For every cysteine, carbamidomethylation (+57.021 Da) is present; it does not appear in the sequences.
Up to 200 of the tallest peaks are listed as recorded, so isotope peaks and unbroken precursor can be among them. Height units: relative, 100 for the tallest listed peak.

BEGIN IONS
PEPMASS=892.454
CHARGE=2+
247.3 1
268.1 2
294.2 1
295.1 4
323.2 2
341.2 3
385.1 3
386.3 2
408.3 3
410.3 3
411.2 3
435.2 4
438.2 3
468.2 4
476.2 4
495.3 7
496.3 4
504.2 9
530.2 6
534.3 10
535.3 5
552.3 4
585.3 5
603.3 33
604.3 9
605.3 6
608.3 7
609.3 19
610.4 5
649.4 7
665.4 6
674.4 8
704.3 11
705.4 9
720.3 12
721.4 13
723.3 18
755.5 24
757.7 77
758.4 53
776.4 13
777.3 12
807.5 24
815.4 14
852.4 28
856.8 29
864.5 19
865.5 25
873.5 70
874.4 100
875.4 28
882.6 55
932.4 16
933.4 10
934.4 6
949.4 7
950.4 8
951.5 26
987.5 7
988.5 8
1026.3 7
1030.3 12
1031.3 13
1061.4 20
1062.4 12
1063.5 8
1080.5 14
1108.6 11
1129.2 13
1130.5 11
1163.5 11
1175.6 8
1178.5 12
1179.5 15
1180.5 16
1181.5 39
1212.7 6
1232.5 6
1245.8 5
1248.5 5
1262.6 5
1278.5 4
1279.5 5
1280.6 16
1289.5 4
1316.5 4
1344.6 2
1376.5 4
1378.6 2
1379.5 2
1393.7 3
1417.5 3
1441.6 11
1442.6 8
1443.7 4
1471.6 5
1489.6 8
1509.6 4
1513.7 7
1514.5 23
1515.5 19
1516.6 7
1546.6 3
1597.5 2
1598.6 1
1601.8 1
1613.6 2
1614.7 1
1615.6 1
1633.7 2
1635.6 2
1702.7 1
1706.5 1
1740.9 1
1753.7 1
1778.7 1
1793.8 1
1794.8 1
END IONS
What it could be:
- GADFLVTEVENGGSLGSK(+4.03) (confidence 99%)
Calculated monoisotopic mass: 1782.8938 Da; Share of listed intensity explained: 28%; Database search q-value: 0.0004; From protein: Pyruvate kinase PKM (PKM, P14618); Species: Homo sapiens; Neutral mass: 1782.893 Da
Fragment matches: 295.1 y3 | 408.3 y4 | 495.3 y5 | 504.2 b5 | 534.3 y6-H2O | 552.3 y6 | 585.3 b6-H2O | 603.3 b6 | 604.3 b6+i | 609.3 y7 | 610.4 y7+i | 704.3 b7 | 723.3 y8 | 815.4 b8-H2O | 852.4 y9 | 932.4 b9 | 951.5 y10 | 1061.4 b10 | 1062.4 b10+i | 1080.5 y11 | 1163.5 y12-H2O | 1175.6 b11 | 1181.5 y12 | 1232.5 b12 | 1262.6 y13-H2O | 1280.6 y13 | 1289.5 b13 | 1376.5 b14 | 1393.7 y14 | 1489.6 b15 | 1546.6 b16 | 1633.7 b17

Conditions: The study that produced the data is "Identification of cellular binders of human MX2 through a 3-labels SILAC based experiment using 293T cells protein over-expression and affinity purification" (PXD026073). Sample: Homo sapiens. Sample conditions: strain: 293T; material: cell lysate; extract: streptavidin affinity purification. Digestion was done with trypsin. Spectra were acquired on LTQ Orbitrap Velos. The fragment scans are low resolution (about ±0.5 m/z).